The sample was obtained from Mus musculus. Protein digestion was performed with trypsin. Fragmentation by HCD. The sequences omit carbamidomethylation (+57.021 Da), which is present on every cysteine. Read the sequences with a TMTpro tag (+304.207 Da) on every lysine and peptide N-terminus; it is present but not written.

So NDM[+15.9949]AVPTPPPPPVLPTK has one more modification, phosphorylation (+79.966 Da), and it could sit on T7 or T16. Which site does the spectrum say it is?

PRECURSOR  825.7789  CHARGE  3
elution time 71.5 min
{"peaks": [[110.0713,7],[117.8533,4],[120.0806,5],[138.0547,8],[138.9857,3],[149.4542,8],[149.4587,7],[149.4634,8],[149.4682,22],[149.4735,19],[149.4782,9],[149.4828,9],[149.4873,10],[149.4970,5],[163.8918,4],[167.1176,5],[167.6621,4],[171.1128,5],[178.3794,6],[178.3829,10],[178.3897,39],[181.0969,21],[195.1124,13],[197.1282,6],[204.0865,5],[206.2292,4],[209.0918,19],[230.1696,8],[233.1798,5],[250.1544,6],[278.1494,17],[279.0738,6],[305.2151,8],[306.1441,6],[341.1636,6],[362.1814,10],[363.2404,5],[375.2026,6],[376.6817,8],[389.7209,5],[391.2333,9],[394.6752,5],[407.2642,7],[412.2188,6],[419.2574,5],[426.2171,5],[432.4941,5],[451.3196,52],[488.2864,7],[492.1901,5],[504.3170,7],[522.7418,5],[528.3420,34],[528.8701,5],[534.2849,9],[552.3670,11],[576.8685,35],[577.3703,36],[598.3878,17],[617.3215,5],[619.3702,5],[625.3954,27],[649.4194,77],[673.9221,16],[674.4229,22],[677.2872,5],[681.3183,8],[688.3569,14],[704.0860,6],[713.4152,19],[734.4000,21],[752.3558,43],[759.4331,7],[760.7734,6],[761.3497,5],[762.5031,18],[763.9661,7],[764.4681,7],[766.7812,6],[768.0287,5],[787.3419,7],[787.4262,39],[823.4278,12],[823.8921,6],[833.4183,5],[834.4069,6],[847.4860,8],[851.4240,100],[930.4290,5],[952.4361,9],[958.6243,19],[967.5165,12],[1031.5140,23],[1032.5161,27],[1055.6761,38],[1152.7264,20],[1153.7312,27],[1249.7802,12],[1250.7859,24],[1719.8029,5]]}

Site assignment: T7 (NDM[+15.9949]AVPT[+79.9663]PPPPPVLPTK). What is seen for y8²⁺ at 576.8685, y3 at 649.4194 and y7 at 1055.6761 fits T7 and does not fit T16.

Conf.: 99%
Labelled peaks: 167.1176: int. PP-CO | 171.1128: int. AV | 195.1124: int. PP | 197.1282: int. VP | 279.0738: int. PT[+79.9663] | 305.2151: cleaved tag | 391.2333: int. PPPV | 407.2642: int. PPVL | 419.2574: b1 | 451.3196: y1 | 488.2864: int. PPPPV | 504.3170: int. PPPVL | 528.3420: y7²⁺ | 534.2849: b2 | 552.3670: y2 | 576.8685: y8²⁺ | 577.3703: y8²⁺+i | 617.3215: b3-CH4SO | 625.3954: y9²⁺ | 649.4194: y3 | 673.9221: y10²⁺ | 674.4229: y10²⁺+i | 681.3183: b3 | 688.3569: b4-CH4SO | 752.3558: b4 | 762.5031: y4 | 763.9661: y12-H3PO4²⁺ | 764.4681: y12-H3PO4²⁺+i | 787.4262: b5-CH4SO | 823.4278: a5 | 833.4183: b5-H2O | 851.4240: b5 | 958.6243: y6 | 1031.5140: b7-H3PO4 | 1032.5161: b7-H3PO4+i | 1055.6761: y7 | 1152.7264: y8 | 1153.7312: y8+i | 1249.7802: y9